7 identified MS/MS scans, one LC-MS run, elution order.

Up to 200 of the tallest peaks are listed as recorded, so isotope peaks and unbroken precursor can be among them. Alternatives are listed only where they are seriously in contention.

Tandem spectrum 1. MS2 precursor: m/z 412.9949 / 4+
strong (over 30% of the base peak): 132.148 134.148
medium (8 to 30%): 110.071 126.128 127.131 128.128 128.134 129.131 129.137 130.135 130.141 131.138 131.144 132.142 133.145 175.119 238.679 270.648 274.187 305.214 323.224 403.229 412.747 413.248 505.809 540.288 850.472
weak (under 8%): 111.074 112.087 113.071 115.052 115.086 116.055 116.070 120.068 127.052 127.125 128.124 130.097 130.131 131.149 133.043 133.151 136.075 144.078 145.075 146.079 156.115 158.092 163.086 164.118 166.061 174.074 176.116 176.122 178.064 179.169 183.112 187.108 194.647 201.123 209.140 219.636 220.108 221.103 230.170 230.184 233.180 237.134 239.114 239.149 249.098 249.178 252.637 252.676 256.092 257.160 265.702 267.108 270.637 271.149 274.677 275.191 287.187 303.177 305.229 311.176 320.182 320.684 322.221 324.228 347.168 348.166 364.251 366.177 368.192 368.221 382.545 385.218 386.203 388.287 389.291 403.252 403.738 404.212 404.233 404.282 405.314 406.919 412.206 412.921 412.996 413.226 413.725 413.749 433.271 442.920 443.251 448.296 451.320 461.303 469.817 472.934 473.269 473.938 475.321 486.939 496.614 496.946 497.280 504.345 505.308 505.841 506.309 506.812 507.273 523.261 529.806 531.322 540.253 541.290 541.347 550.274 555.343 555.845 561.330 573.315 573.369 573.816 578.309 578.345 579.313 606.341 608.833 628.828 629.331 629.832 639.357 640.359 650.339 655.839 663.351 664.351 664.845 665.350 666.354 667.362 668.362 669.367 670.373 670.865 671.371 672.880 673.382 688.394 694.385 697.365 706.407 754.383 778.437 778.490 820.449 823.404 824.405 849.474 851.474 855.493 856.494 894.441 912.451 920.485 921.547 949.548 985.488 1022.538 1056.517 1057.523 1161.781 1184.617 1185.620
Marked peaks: {"175.119": "y_1+ +R", "274.187": "y_2+ +V", "403.229": "y_3+ +E", "540.288": "y_4+ +H", "270.648": "y_4++", "639.357": "y_5+ +V", "320.182": "y_5++", "754.383": "y_6+ +D", "912.451": "y_8+ +AS", "448.296": "b_3++ +(tmtpro)-K(tmtpro)AS", "505.809": "b_4++ +D", "555.343": "b_5++ +V", "688.394": "b_7++ +HE", "158.092": "y_1-NH3+", "257.160": "y_2-NH3+", "385.218": "y_3-H2O+", "386.203": "y_3-NH3+", "523.261": "y_4-NH3+", "311.176": "y_5-H2O++", "823.404": "y_7-H2O+", "894.441": "y_8-H2O+", "412.996": "parent++++", "209.140": "internal VH-CO", "237.134": "internal VH", "239.114": "internal HE-CO", "249.098": "internal HE-H2O", "267.108": "internal HE", "348.166": "internal VHE-H2O", "366.177": "internal VHE", "110.071": "H immonium", "112.087": "R-NH3 immonium", "305.214": "whole tag", "126.128": "reporter ion", "127.125": "reporter ion", "127.131": "reporter ion", "128.124": "reporter ion", "128.128": "reporter ion", "128.134": "reporter ion", "129.131": "reporter ion", "129.137": "reporter ion", "130.131": "reporter ion", "130.135": "reporter ion", "130.141": "reporter ion", "131.138": "reporter ion", "131.144": "reporter ion", "131.149": "reporter ion", "132.142": "reporter ion", "132.148": "reporter ion", "133.145": "reporter ion", "133.151": "reporter ion", "134.148": "reporter ion", "111.074": "H immonium iso1", "176.122": "y_1+ iso1", "271.149": "y_4++ iso1", "275.191": "y_2+ iso1", "320.684": "y_5++ iso1", "506.309": "b_4++ iso1", "506.812": "b_4++ iso2", "541.290": "y_4+ iso1", "555.845": "b_5++ iso1", "640.359": "y_5+ iso1", "824.405": "y_7-H2O+ iso1"}
Suggested sequence: (tmtpro)-K(tmtpro)ASDVHEVR
Assignment confidence: almost certain

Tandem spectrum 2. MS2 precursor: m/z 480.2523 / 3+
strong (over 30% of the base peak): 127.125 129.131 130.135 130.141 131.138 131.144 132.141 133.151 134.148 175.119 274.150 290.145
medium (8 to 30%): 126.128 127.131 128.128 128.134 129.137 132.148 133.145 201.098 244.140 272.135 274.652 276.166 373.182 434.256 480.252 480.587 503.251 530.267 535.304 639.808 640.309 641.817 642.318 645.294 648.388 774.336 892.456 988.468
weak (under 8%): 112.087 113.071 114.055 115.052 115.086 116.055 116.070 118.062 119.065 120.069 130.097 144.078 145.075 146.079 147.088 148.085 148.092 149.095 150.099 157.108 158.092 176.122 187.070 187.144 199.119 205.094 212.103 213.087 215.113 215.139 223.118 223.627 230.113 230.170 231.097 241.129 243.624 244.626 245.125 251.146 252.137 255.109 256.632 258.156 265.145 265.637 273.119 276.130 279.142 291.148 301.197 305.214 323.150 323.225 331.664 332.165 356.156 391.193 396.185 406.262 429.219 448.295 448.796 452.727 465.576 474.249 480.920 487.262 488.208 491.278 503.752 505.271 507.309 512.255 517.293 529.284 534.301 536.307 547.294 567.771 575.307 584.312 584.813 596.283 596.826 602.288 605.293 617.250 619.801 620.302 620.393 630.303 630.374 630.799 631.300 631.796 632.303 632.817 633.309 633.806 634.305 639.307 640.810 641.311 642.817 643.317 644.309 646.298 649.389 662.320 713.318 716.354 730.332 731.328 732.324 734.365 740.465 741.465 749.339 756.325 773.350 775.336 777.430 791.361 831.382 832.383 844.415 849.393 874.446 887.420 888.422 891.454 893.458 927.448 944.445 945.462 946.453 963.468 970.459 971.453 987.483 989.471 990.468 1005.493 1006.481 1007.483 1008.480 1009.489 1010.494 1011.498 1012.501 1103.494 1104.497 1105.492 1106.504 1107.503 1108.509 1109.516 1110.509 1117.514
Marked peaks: {"175.119": "y_1+ +R", "290.145": "y_2+ +D", "223.627": "y_3++ +R", "547.294": "y_4+ +T", "274.150": "y_4++", "662.320": "y_5+ +D", "331.664": "y_5++", "791.361": "y_6+ +E", "396.185": "y_6++", "452.727": "y_7++ +L", "1005.493": "y_8+ +T", "503.251": "y_8++", "434.256": "b_1+ +(tmtpro)-E", "535.304": "b_2+ +T", "648.388": "b_3+ +L", "777.430": "b_4+ +E", "892.456": "b_5+ +D", "575.307": "b_7++ +TR", "632.817": "b_8++ +D", "157.108": "y_1-H2O+", "158.092": "y_1-NH3+", "272.135": "y_2-H2O+", "273.119": "y_2-NH3+", "429.219": "y_3-NH3+", "215.113": "y_3-NH3++", "529.284": "y_4-H2O+", "530.267": "y_4-NH3+", "265.145": "y_4-H2O++", "265.637": "y_4-NH3++", "644.309": "y_5-H2O+", "645.294": "y_5-NH3+", "323.150": "y_5-NH3++", "773.350": "y_6-H2O+", "774.336": "y_6-NH3+", "887.420": "y_7-NH3+", "987.483": "y_8-H2O+", "988.468": "y_8-NH3+", "517.293": "b_2-H2O+", "630.374": "b_3-H2O+", "874.446": "b_5-H2O+", "406.262": "a_1+", "507.309": "a_2+", "620.393": "a_3+", "474.249": "parent-H2O+++", "480.252": "parent+++", "187.144": "internal TL-CO", "215.139": "internal TL", "258.156": "internal TR", "373.182": "internal DTR", "488.208": "internal DTRD", "112.087": "R-NH3 immonium", "305.214": "whole tag", "126.128": "reporter ion", "127.125": "reporter ion", "127.131": "reporter ion", "128.128": "reporter ion", "128.134": "reporter ion", "129.131": "reporter ion", "129.137": "reporter ion", "130.135": "reporter ion", "130.141": "reporter ion", "131.138": "reporter ion", "131.144": "reporter ion", "132.141": "reporter ion", "132.148": "reporter ion", "133.145": "reporter ion", "133.151": "reporter ion", "134.148": "reporter ion", "176.122": "y_1+ iso1", "274.652": "y_4++ iso1", "291.148": "y_2+ iso1", "332.165": "y_5++ iso1", "480.587": "parent+++ iso1", "480.920": "parent+++ iso2", "503.752": "y_8++ iso1", "536.307": "b_2+ iso1", "646.298": "y_5-NH3+ iso1", "649.389": "b_3+ iso1", "775.336": "y_6-NH3+ iso1", "888.422": "y_7-NH3+ iso1", "893.458": "b_5+ iso1", "989.471": "y_8-NH3+ iso1", "990.468": "y_8-NH3+ iso2"}
Suggested sequence: (tmtpro)-ETLEDTRDR
Assignment confidence: almost certain

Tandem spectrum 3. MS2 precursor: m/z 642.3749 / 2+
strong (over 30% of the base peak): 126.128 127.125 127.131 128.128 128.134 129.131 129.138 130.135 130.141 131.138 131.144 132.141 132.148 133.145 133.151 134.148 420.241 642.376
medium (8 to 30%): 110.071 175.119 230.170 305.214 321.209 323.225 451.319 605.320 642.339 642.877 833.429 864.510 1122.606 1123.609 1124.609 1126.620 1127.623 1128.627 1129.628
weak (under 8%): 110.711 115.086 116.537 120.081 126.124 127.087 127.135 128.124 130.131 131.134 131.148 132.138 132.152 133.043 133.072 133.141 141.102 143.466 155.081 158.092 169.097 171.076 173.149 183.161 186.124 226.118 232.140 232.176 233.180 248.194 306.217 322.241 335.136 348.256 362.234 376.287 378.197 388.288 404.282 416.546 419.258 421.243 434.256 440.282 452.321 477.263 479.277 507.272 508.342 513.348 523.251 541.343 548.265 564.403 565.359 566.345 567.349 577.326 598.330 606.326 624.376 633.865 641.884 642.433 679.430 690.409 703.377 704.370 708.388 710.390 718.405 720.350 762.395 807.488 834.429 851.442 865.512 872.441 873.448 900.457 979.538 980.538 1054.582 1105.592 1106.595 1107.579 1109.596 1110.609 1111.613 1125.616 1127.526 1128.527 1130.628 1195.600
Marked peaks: {"451.319": "y_1+ +K(tmtpro)", "564.403": "y_2+ +L", "679.430": "y_3+ +D", "807.488": "y_5+ +GA", "864.510": "y_6+ +G", "420.241": "b_1+ +(tmtpro)-D", "477.263": "b_2+ +G", "605.320": "b_4+ +GA", "720.350": "b_5+ +D", "833.429": "b_6+ +L", "577.326": "a_4+", "633.865": "parent-NH3++", "642.376": "parent++", "305.214": "whole tag", "126.124": "reporter ion", "126.128": "reporter ion", "127.125": "reporter ion", "127.131": "reporter ion", "127.135": "reporter ion", "128.124": "reporter ion", "128.128": "reporter ion", "128.134": "reporter ion", "129.131": "reporter ion", "129.138": "reporter ion", "130.131": "reporter ion", "130.135": "reporter ion", "130.141": "reporter ion", "131.134": "reporter ion", "131.138": "reporter ion", "131.144": "reporter ion", "131.148": "reporter ion", "132.138": "reporter ion", "132.141": "reporter ion", "132.148": "reporter ion", "132.152": "reporter ion", "133.141": "reporter ion", "133.145": "reporter ion", "133.151": "reporter ion", "134.148": "reporter ion", "306.217": "whole tag iso1", "421.243": "b_1+ iso1", "452.321": "y_1+ iso1", "606.326": "b_4+ iso1", "642.877": "parent++ iso1", "834.429": "b_6+ iso1", "865.512": "y_6+ iso1"}
Suggested sequence: (tmtpro)-DGGADLK(tmtpro)
Assignment confidence: highly likely

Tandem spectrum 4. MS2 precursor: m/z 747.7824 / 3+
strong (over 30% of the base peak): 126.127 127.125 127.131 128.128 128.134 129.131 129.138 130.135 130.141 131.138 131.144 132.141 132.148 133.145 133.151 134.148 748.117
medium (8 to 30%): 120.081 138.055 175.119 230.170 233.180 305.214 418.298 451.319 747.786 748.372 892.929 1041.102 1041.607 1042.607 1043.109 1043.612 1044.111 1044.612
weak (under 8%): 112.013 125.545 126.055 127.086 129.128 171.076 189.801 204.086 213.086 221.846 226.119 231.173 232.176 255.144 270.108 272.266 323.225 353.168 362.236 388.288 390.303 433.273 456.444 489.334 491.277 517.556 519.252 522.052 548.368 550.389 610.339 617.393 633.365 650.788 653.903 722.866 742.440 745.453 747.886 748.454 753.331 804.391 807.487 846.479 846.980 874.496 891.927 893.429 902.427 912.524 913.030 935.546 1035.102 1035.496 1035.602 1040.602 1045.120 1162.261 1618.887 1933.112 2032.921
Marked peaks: {"451.319": "y_1+ +K(tmtpro)", "550.389": "y_2+ +V", "807.487": "y_4+ +EQ", "935.546": "y_5+ +Q", "912.524": "y_10++", "418.298": "b_1+ +(tmtpro)-L", "489.334": "b_2+ +A", "617.393": "b_3+ +Q", "745.453": "b_4+ +Q", "874.496": "b_5+ +E", "653.903": "b_6++ +K(tmtpro)", "846.479": "b_9++ +QEQ", "390.303": "a_1+", "747.786": "parent+++", "305.214": "whole tag", "126.127": "reporter ion", "127.125": "reporter ion", "127.131": "reporter ion", "128.128": "reporter ion", "128.134": "reporter ion", "129.128": "reporter ion", "129.131": "reporter ion", "129.138": "reporter ion", "130.135": "reporter ion", "130.141": "reporter ion", "131.138": "reporter ion", "131.144": "reporter ion", "132.141": "reporter ion", "132.148": "reporter ion", "133.145": "reporter ion", "133.151": "reporter ion", "134.148": "reporter ion", "748.117": "parent+++ iso1", "748.454": "parent+++ iso2", "846.980": "b_9++ iso1", "913.030": "y_10++ iso1"}
Suggested sequence: (tmtpro)-LAQQEK(tmtpro)QEQVK(tmtpro)
Assignment confidence: almost certain

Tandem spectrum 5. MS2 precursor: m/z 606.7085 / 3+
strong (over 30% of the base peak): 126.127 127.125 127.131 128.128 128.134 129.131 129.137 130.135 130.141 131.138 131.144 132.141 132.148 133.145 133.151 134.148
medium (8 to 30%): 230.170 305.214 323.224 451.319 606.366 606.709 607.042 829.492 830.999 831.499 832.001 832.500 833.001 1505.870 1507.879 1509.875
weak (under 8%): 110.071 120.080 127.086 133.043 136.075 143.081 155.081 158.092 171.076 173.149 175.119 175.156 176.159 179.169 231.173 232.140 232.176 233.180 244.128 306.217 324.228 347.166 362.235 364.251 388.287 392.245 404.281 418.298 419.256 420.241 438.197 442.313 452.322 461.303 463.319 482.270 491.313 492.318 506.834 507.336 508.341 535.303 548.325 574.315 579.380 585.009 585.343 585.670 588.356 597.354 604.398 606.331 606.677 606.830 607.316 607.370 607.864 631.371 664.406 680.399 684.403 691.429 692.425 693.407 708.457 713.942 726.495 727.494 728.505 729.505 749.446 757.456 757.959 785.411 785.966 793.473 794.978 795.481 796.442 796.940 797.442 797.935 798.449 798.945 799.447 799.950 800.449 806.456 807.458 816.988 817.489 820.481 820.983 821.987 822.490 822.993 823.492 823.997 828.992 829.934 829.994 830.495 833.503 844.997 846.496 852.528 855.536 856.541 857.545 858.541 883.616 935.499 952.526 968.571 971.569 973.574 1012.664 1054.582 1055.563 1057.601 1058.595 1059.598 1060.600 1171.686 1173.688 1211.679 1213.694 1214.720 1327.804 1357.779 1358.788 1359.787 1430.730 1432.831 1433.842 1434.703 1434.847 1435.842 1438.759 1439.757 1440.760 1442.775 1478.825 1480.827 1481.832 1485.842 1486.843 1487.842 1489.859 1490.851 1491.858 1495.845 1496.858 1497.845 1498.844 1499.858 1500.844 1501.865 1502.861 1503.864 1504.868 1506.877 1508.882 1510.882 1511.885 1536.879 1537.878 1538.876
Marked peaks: {"451.319": "y_1+ +K(tmtpro)", "883.616": "y_2+ +K(tmtpro)", "442.313": "y_2++", "1012.664": "y_3+ +E", "506.834": "y_3++", "1214.720": "y_5+ +SD", "1327.804": "y_6+ +I", "664.406": "y_6++", "713.942": "y_7++ +V", "392.245": "b_1+ +(tmtpro)-S", "491.313": "b_2+ +V", "604.398": "b_3+ +I", "691.429": "b_4+ +S", "806.456": "b_5+ +D", "935.499": "b_6+ +E", "684.403": "b_7++ +K(tmtpro)", "364.251": "a_1+", "463.319": "a_2+", "606.709": "parent+++", "305.214": "whole tag", "126.127": "reporter ion", "127.125": "reporter ion", "127.131": "reporter ion", "128.128": "reporter ion", "128.134": "reporter ion", "129.131": "reporter ion", "129.137": "reporter ion", "130.135": "reporter ion", "130.141": "reporter ion", "131.138": "reporter ion", "131.144": "reporter ion", "132.141": "reporter ion", "132.148": "reporter ion", "133.145": "reporter ion", "133.151": "reporter ion", "134.148": "reporter ion", "306.217": "whole tag iso1", "452.322": "y_1+ iso1", "492.318": "b_2+ iso1", "507.336": "y_3++ iso1", "607.042": "parent+++ iso1", "807.458": "b_5+ iso1"}
Suggested sequence: (tmtpro)-SVISDEK(tmtpro)K(tmtpro)
Assignment confidence: highly likely

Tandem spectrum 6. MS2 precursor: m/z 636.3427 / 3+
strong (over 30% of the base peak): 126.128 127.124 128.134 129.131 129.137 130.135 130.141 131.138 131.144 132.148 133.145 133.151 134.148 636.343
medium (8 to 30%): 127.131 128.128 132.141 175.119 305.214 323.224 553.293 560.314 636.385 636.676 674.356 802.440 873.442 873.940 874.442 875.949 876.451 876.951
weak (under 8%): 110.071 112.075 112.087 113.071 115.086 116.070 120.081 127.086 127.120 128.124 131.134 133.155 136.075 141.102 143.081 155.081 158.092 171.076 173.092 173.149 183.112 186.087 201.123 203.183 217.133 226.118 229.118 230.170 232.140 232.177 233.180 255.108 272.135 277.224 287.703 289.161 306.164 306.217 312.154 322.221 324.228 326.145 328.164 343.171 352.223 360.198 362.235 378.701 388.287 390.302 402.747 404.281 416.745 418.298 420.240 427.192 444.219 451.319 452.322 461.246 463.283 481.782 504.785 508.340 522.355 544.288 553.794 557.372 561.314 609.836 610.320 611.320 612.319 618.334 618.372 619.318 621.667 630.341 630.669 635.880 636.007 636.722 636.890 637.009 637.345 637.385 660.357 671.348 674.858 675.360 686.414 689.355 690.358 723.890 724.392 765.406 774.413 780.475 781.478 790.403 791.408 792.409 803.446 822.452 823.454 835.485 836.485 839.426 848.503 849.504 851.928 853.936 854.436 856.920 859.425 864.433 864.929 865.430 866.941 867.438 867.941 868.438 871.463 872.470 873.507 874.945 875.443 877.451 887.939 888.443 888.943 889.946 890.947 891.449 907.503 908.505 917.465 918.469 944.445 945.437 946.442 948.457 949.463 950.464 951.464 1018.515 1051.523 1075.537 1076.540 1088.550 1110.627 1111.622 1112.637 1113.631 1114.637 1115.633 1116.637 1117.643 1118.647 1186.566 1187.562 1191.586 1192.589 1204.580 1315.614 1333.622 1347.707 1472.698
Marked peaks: {"175.119": "y_1+ +R", "289.161": "y_2+ +N", "360.198": "y_3+ +A", "461.246": "y_4+ +T", "560.314": "y_5+ +V", "689.355": "y_6+ +E", "802.440": "y_7+ +L", "917.465": "y_8+ +D", "1018.515": "y_9+ +T", "1075.537": "y_10+ +G", "1204.580": "y_11+ +E", "1333.622": "y_12+ +E", "418.298": "b_1+ +(tmtpro)-I", "287.703": "b_2++ +R", "352.223": "b_3++ +E", "416.745": "b_4++ +E", "553.293": "b_7++ +GTD", "609.836": "b_8++ +L", "1347.707": "b_9+ +E", "674.356": "b_9++", "723.890": "b_10++ +V", "774.413": "b_11++ +T", "158.092": "y_1-NH3+", "272.135": "y_2-NH3+", "343.171": "y_3-NH3+", "444.219": "y_4-NH3+", "671.348": "y_6-H2O+", "1186.566": "y_11-H2O+", "1187.562": "y_11-NH3+", "1315.614": "y_12-H2O+", "1472.698": "y_13-NH3+", "557.372": "b_2-NH3+", "686.414": "b_3-NH3+", "872.470": "b_5-NH3+", "1088.550": "b_7-NH3+", "544.288": "b_7-H2O++", "765.406": "b_11-H2O++", "390.302": "a_1+", "630.341": "parent-H2O+++", "630.669": "parent-NH3+++", "636.343": "parent+++", "112.087": "R-NH3 immonium", "305.214": "whole tag", "126.128": "reporter ion", "127.120": "reporter ion", "127.124": "reporter ion", "127.131": "reporter ion", "128.124": "reporter ion", "128.128": "reporter ion", "128.134": "reporter ion", "129.131": "reporter ion", "129.137": "reporter ion", "130.135": "reporter ion", "130.141": "reporter ion", "131.134": "reporter ion", "131.138": "reporter ion", "131.144": "reporter ion", "132.141": "reporter ion", "132.148": "reporter ion", "133.145": "reporter ion", "133.151": "reporter ion", "133.155": "reporter ion", "134.148": "reporter ion", "306.217": "whole tag iso1", "553.794": "b_7++ iso1", "561.314": "y_5+ iso1", "636.676": "parent+++ iso1", "637.009": "parent+++ iso2", "637.345": "parent+++ iso3", "674.858": "b_9++ iso1", "675.360": "b_9++ iso2", "690.358": "y_6+ iso1", "724.392": "b_10++ iso1", "803.446": "y_7+ iso1", "918.469": "y_8+ iso1", "1076.540": "y_10+ iso1"}
Suggested sequence: (tmtpro)-IREEGTDLEVTANR
Assignment confidence: almost certain

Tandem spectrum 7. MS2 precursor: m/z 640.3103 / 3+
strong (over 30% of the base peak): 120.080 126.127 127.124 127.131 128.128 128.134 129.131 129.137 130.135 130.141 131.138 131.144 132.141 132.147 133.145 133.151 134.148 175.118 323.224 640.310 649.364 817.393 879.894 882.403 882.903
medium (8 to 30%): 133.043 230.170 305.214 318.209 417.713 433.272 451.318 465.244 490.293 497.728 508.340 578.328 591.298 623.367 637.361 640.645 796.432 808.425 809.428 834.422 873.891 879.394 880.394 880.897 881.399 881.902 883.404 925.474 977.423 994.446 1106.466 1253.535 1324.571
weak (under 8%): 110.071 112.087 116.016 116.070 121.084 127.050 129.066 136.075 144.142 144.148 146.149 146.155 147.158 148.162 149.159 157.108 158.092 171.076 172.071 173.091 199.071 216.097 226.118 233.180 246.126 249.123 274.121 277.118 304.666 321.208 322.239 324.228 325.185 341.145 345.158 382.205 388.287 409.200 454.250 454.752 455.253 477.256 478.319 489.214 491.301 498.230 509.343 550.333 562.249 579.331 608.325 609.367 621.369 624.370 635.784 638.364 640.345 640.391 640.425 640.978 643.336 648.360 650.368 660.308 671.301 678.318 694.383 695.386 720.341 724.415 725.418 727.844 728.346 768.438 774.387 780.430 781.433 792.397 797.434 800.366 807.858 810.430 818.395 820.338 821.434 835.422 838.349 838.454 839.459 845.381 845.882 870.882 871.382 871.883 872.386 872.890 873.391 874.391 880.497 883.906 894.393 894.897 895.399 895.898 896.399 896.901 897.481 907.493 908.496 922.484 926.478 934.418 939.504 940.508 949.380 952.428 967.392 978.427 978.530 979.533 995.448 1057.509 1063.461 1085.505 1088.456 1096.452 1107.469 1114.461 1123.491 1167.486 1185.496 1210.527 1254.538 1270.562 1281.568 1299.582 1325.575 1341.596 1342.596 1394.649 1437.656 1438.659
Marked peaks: {"175.118": "y_1+ +R", "608.325": "y_4+ +NYR", "304.666": "y_4++", "834.422": "y_6+ +PE", "417.713": "y_6++", "994.446": "y_7+ +C(cam)", "497.728": "y_7++", "1123.491": "y_8+ +E", "562.249": "y_8++", "1270.562": "y_9+ +F", "635.784": "y_9++", "1341.596": "y_10+ +A", "671.301": "y_10++", "727.844": "y_11++ +L", "465.244": "b_1+ +(tmtpro)-C(cam)", "578.328": "b_2+ +L", "649.364": "b_3+ +A", "796.432": "b_4+ +F", "925.474": "b_5+ +E", "1085.505": "b_6+ +C(cam)", "157.108": "y_1-H2O+", "158.092": "y_1-NH3+", "477.256": "y_3-NH3+", "591.298": "y_4-NH3+", "720.341": "y_5-NH3+", "817.393": "y_6-NH3+", "409.200": "y_6-NH3++", "977.423": "y_7-NH3+", "489.214": "y_7-NH3++", "1106.466": "y_8-NH3+", "1253.535": "y_9-NH3+", "1324.571": "y_10-NH3+", "1437.656": "y_11-NH3+", "550.333": "a_2+", "621.369": "a_3+", "768.438": "a_4+", "897.481": "a_5+", "1057.509": "a_6+", "640.310": "parent+++", "249.123": "internal FE-CO", "277.118": "internal FE", "341.145": "internal PEN", "660.308": "internal PENYR", "112.087": "R-NH3 immonium", "120.080": "F immonium", "133.043": "C(cam) immonium", "136.075": "Y immonium", "305.214": "whole tag", "126.127": "reporter ion", "127.124": "reporter ion", "127.131": "reporter ion", "128.128": "reporter ion", "128.134": "reporter ion", "129.131": "reporter ion", "129.137": "reporter ion", "130.135": "reporter ion", "130.141": "reporter ion", "131.138": "reporter ion", "131.144": "reporter ion", "132.141": "reporter ion", "132.147": "reporter ion", "133.145": "reporter ion", "133.151": "reporter ion", "134.148": "reporter ion", "121.084": "F immonium iso1", "498.230": "y_7++ iso1", "579.331": "b_2+ iso1", "650.368": "b_3+ iso1", "728.346": "y_11++ iso1", "797.434": "b_4+ iso1", "818.395": "y_6-NH3+ iso1", "835.422": "y_6+ iso1", "926.478": "b_5+ iso1", "978.427": "y_7-NH3+ iso1", "995.448": "y_7+ iso1", "1107.469": "y_8-NH3+ iso1", "1254.538": "y_9-NH3+ iso1", "1325.575": "y_10-NH3+ iso1", "1342.596": "y_10+ iso1", "1438.659": "y_11-NH3+ iso1"}
Suggested sequence: (tmtpro)-C(cam)LAFEC(cam)PENYRR
Assignment confidence: almost certain

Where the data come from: Organism: Homo sapiens. Peptides were generated by digestion with trypsin. The measurements used Orbitrap Exploris 480 as the mass spectrometer and HCD for fragmentation.